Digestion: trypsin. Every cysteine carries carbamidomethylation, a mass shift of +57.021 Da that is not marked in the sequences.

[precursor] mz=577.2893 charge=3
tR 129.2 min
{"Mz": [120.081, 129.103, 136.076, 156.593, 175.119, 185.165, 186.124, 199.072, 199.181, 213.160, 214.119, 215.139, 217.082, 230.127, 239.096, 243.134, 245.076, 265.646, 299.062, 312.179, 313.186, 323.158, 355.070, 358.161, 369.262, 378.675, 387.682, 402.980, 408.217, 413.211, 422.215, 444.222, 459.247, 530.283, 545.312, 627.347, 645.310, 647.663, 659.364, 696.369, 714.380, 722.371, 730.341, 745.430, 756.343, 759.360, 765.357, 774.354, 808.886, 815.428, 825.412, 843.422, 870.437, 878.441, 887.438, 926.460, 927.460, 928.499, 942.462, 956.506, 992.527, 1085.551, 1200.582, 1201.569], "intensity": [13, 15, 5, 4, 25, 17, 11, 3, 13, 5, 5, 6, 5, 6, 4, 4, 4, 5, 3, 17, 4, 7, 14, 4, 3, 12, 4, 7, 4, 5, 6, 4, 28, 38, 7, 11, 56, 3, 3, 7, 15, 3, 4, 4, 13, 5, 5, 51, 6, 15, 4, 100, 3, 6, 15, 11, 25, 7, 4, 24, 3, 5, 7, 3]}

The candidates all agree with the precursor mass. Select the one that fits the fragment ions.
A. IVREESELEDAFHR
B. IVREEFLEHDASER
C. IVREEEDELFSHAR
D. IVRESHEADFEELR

A fits best.

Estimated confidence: 0.99
Labelled peaks:
ion	m/z
Imm-F	120.081
y2^2+	156.593
y1	175.119
a2	185.165
internal ES-H2O	199.072
b2	213.160
internal EL-CO	215.139
internal ES	217.082
y3^2+	230.127
internal EL	243.134
internal ED	245.076
y4^2+	265.646
y2	312.179
y5^2+	323.158
internal LED	358.161
b3	369.262
y6-H2O^2+	378.675
y6^2+	387.682
b7-H2O^2+	413.211
b7^2+	422.215
y7^2+	444.222
y3	459.247
y4	530.283
b5	627.347
y5	645.310
b6-H2O	696.369
b6	714.380
y6-H2O	756.343
y12^2+	759.360
y6	774.354
y13^2+	808.886
a7	815.428
b7-H2O	825.412
b7	843.422
y7	887.438
b8	956.506
b9	1085.551
b10	1200.582